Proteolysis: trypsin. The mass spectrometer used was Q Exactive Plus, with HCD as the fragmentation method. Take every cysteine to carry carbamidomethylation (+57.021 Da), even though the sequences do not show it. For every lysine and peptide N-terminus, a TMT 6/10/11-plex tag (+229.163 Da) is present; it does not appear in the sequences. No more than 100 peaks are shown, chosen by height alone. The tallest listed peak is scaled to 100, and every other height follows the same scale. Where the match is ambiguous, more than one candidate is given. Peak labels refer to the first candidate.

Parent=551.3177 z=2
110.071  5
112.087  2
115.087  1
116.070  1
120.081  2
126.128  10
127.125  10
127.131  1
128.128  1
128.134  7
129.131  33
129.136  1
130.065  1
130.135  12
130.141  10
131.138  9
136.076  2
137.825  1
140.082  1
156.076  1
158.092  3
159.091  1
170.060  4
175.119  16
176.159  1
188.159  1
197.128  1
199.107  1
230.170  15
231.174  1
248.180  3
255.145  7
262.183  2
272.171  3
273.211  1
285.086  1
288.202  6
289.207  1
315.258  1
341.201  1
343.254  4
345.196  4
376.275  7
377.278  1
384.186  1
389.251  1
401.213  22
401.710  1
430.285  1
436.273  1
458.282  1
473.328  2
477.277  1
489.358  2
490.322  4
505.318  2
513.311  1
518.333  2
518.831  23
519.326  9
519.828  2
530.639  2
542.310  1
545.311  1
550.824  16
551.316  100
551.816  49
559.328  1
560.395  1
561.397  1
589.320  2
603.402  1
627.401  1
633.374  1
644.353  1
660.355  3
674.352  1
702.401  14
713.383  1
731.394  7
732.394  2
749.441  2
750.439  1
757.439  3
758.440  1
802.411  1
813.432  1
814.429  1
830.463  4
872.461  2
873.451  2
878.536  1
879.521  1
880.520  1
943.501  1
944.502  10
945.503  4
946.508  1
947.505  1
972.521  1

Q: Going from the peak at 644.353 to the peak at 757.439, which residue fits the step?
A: Gap of 113.086 observed, consistent with residue mass 113.084 for leucine or isoleucine (L/I).

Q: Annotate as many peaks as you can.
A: [(175.119, "y1"), (272.171, "y2"), (513.311, "y5"), (644.353, "y6"), (757.439, "y7"), (345.196, "b1"), (458.282, "b2"), (589.320, "b3"), (660.355, "b4"), (731.394, "b5"), (830.463, "b6"), (158.092, "y1-17"), (255.145, "y2-17"), (713.383, "b5-18"), (430.285, "a2"), (542.310, "prec-18^2"), (551.316, "prec^2"), (112.087, "Imm-R-17"), (230.170, "tag ion"), (126.128, "reporter ion"), (127.125, "reporter ion"), (127.131, "reporter ion"), (128.128, "reporter ion"), (128.134, "reporter ion"), (129.131, "reporter ion"), (129.136, "reporter ion"), (130.135, "reporter ion"), (130.141, "reporter ion"), (131.138, "reporter ion"), (231.174, "tag ion+i"), (551.816, "prec^2+i"), (732.394, "b5+i"), (758.440, "y7+i")]

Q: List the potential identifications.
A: DLMAAVPR
Posterior probability: 99%

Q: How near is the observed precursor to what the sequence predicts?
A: Using the theoretical m/z of 551.3180, one obtains an error of -0.6 ppm.